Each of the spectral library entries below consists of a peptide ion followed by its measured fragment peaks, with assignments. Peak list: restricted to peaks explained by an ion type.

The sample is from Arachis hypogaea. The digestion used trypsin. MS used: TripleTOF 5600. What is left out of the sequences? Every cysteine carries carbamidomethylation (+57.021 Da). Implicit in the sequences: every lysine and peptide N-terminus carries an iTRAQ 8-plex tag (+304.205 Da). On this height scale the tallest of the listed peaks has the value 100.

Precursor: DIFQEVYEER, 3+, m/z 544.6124
175.117; 14 y(1)
259.094; 11 int. EE
286.147; 5 y(2)-H2O
304.157; 16 y(2)
420.237; 100 b(1)
433.200; 8 y(3)
533.324; 41 b(2)
596.270; 19 y(4)
652.385; 6 a(3)
680.398; 15 b(3)
695.345; 14 y(5)
824.392; 16 y(6)
Confidence: confident, 99%